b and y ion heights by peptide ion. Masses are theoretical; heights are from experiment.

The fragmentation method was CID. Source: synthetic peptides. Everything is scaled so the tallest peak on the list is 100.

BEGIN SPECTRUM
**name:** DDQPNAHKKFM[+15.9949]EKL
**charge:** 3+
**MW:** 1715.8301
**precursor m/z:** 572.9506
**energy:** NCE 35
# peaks
195.123; 1 y3^2
231.061; 9 b2
260.197; 2 y2
342.175; 2 y5^2
359.120; 7 b3
389.239; 1 y3
406.223; 3 y6^2
453.707; 2 b8^2
456.173; 1 b4
470.270; 4 y7^2
517.754; 4 b9^2
538.800; 5 y8^2
574.318; 1 y9^2
591.289; 1 b10^2
631.340; 6 y10^2
641.253; 1 b6
679.866; 100 y11^2
683.343; 4 y5
729.328; 5 b12^2
743.895; 9 y12^2
778.311; 2 b7
793.375; 13 b13^2
801.409; 1 y13^2
811.438; 3 y6
906.406; 1 b8
939.533; 1 y7
1034.501; 1 b9
1076.592; 1 y8
1147.629; 1 y9
1181.570; 1 b10
1261.672; 1 y10
1328.605; 1 b11
END SPECTRUM

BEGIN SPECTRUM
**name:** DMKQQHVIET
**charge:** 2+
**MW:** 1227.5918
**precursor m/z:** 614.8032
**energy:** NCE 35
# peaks
247.075; 2 b2
249.108; 4 y2
316.147; 1 b5^2
362.192; 4 y3
375.170; 3 b3
434.211; 8 b7^2
490.753; 18 b8^2
491.769; 13 y8^2
503.228; 6 b4
555.274; 100 b9^2
557.290; 33 y9^2
598.320; 23 y5
631.287; 1 b5
726.378; 3 y6
768.346; 6 b6
854.437; 4 y7
867.414; 20 b7
980.498; 17 b8
982.532; 2 y8
1109.541; 2 b9
1113.572; 1 y9
END SPECTRUM

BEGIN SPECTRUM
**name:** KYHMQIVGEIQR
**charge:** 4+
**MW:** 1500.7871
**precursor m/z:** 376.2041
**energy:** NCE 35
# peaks
146.586; 1 b2^2
152.092; 3 y2^2
175.119; 8 y1
187.426; 7 b4^3
208.634; 22 y3^2
215.116; 1 b3^2
230.113; 1 b5^3
273.156; 1 y4^2
280.636; 1 b4^2
300.830; 12 b7^3
301.666; 4 y5^2
303.178; 100 y2
319.837; 7 b8^3
344.665; 1 b5^2
351.201; 1 y6^2
362.852; 16 b9^3
400.546; 1 b10^3
401.207; 66 b6^2
404.217; 1 y10^3
407.743; 1 y7^2
416.262; 28 y3
429.224; 1 b3
443.232; 9 b11^3
450.742; 38 b7^2
458.571; 2 y11^3
471.772; 2 y8^2
479.252; 20 b8^2
537.292; 1 y9^2
560.265; 1 b4
600.316; 12 b10^2
602.326; 4 y5
664.345; 1 b11^2
687.353; 1 y11^2
688.324; 1 b5
701.394; 1 y6
801.408; 1 b6
900.476; 1 b7
957.497; 1 b8
1086.540; 1 b9
END SPECTRUM

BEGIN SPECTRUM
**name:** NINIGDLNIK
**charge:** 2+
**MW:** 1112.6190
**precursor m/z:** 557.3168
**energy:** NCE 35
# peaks
228.134; 23 b2
260.197; 1 y2
301.679; 1 y5^2
330.190; 1 y6^2
342.177; 13 b3
374.240; 4 y3
386.732; 1 y7^2
443.753; 3 y8^2
455.261; 31 b4
487.324; 3 y4
500.295; 5 y9^2
512.283; 3 b5
602.351; 4 y5
627.310; 2 b6
659.372; 65 y6
740.394; 2 b7
772.456; 19 y7
854.437; 1 b8
886.499; 100 y8
967.521; 3 b9
999.583; 1 y9
END SPECTRUM

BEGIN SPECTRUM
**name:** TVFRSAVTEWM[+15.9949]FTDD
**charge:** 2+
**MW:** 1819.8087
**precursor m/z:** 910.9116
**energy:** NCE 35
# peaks
348.192; 1 b3
350.119; 4 y3
381.219; 1 b7^2
431.743; 1 b8^2
497.188; 17 y4
504.293; 7 b4
589.304; 1 b10^2
591.325; 1 b5
644.223; 22 y5
662.362; 19 b6
736.356; 10 b12^2
737.319; 6 y12^2
761.430; 100 b7
786.879; 32 b13^2
810.854; 30 y13^2
830.303; 56 y6
844.393; 52 b14^2
860.388; 6 y14^2
862.478; 33 b8
959.345; 11 y7
991.521; 57 b9
1060.393; 58 y8
1159.461; 11 y9
1177.600; 33 b10
1230.498; 2 y10
1317.530; 6 y11
1324.635; 31 b11
1471.704; 15 b12
1473.631; 6 y12
1572.752; 1 b13
1620.700; 1 y13
1719.768; 1 y14
END SPECTRUM

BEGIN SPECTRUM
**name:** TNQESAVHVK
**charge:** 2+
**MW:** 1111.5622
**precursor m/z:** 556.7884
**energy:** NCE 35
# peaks
216.098; 28 b2
246.181; 21 y2
344.156; 18 b3
383.240; 48 y3
449.243; 75 y8^2
473.199; 34 b4
482.309; 47 y4
506.265; 39 y9^2
631.268; 24 b6
640.378; 97 y6
730.337; 11 b7
769.420; 100 y7
867.396; 13 b8
897.479; 75 y8
966.464; 38 b9
END SPECTRUM

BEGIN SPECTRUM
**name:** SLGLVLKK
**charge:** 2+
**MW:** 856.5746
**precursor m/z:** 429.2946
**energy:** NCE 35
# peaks
147.113; 4 y1
201.123; 19 b2
244.184; 1 y4^2
258.145; 9 b3
275.208; 4 y2
300.726; 1 y5^2
329.237; 14 y6^2
356.242; 1 b7^2
371.229; 5 b4
385.779; 8 y7^2
388.292; 9 y3
470.297; 5 b5
487.360; 20 y4
583.381; 4 b6
600.444; 5 y5
657.466; 100 y6
711.476; 3 b7
770.550; 1 y7
END SPECTRUM

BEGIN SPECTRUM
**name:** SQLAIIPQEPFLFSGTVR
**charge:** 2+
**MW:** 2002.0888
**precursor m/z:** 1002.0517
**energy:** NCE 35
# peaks
329.182; 2 b3
375.235; 1 y3
400.219; 4 b4
432.257; 1 y4
512.285; 1 y9^2
513.303; 12 b5
519.289; 2 y5
626.387; 19 b6
666.357; 2 y6
689.362; 4 y12^2
723.440; 1 b7
745.904; 4 y13^2
779.441; 1 y7
802.446; 1 y14^2
851.499; 2 b8
894.506; 2 y16^2
958.536; 3 y17^2
980.541; 10 b9
1023.562; 10 y9
1077.594; 1 b10
1152.605; 3 y10
1224.662; 1 b11
1280.663; 1 y11
1337.746; 2 b12
1377.716; 100 y12
1484.815; 2 b13
1490.800; 15 y13
1571.847; 1 b14
1603.884; 2 y14
1628.868; 1 b15
1674.921; 1 y15
1729.916; 1 b16
1828.984; 1 b17
END SPECTRUM

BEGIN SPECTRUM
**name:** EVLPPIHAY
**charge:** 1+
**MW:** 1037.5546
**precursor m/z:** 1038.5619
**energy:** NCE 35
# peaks
342.202; 1 b3
390.177; 7 y3
439.255; 1 b4
503.261; 1 y4
536.308; 1 b5
600.314; 5 y5
649.392; 3 b6
697.367; 100 y6
786.451; 20 b7
810.451; 12 y7
857.488; 27 b8
909.519; 1 y8
END SPECTRUM

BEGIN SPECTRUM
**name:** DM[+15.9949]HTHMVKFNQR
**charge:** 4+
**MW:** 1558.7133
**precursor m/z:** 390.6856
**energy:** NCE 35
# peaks
152.092; 1 y2^2
175.119; 3 y1
209.114; 1 y3^2
213.417; 1 b5^3
231.466; 1 y5^3
257.097; 1 b6^3
263.070; 6 b2
282.648; 4 y4^2
290.120; 2 b7^3
303.178; 5 y2
308.169; 5 y7^3
319.621; 11 b5^2
332.818; 1 b8^3
346.696; 23 y5^2
353.855; 12 y8^3
381.841; 75 b9^3
385.141; 7 b6^2
396.230; 7 y6^2
400.129; 2 b3
417.220; 5 y3
433.224; 100 y10^3
461.750; 61 y7^2
462.541; 8 b11^3
482.236; 8 y11^3
498.723; 1 b8^2
501.176; 3 b4
530.279; 4 y8^2
564.289; 12 y4
572.257; 1 b9^2
580.803; 3 y9^2
629.279; 1 b10^2
638.235; 2 b5
649.333; 1 y10^2
692.384; 3 y5
693.308; 1 b11^2
769.276; 1 b6
791.452; 1 y6
868.344; 1 b7
922.493; 1 y7
996.439; 1 b8
END SPECTRUM

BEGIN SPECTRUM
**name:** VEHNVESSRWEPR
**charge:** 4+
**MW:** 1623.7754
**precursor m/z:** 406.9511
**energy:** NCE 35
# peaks
136.589; 1 y2^2
175.119; 3 y1
183.592; 1 b3^2
201.111; 4 y3^2
229.118; 4 b2
240.614; 4 b4^2
248.470; 1 y5^3
272.172; 35 y2
277.480; 4 y6^3
290.148; 10 b5^2
294.150; 1 y4^2
306.491; 4 y7^3
346.837; 2 b9^3
349.505; 2 y8^3
354.669; 22 b6^2
366.177; 7 b3
372.201; 3 y5^2
398.185; 42 b7^2
401.214; 12 y3
415.717; 4 y6^2
420.542; 2 y10^3
459.233; 100 y7^2
466.229; 26 y11^3
480.220; 14 b4
484.229; 3 b12^3
509.243; 47 y12^3
519.752; 1 b9^2
523.754; 89 y8^2
573.289; 6 y9^2
579.289; 11 b5
587.294; 2 y4
612.791; 2 b10^2
630.310; 7 y10^2
677.313; 1 b11^2
708.331; 1 b6
725.839; 1 b12^2
743.395; 1 y5
763.361; 1 y12^2
917.459; 1 y7
END SPECTRUM

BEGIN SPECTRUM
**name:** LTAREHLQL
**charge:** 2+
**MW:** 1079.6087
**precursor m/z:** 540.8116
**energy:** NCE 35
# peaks
215.139; 1 b2
260.160; 6 y2
286.164; 1 b5^2
286.176; 1 b3
320.177; 1 y5^2
354.693; 5 b6^2
373.245; 4 y3
398.227; 1 y6^2
411.235; 15 b7^2
433.746; 3 y7^2
442.277; 1 b4
475.264; 100 b8^2
484.270; 16 y8^2
510.303; 2 y4
571.320; 3 b5
639.346; 1 y5
708.379; 19 b6
795.447; 1 y6
821.463; 33 b7
866.484; 3 y7
949.521; 1 b8
967.532; 1 y8
END SPECTRUM

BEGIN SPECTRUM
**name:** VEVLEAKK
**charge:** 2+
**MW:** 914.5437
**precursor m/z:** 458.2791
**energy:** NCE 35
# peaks
147.113; 5 y1
229.118; 46 b2
294.689; 1 y5^2
328.187; 8 b3
344.224; 15 y6^2
346.245; 20 y3
385.226; 1 b7^2
408.745; 7 y7^2
441.271; 18 b4
475.287; 9 y4
570.313; 13 b5
588.372; 9 y5
641.350; 9 b6
687.440; 100 y6
769.445; 8 b7
816.483; 6 y7
END SPECTRUM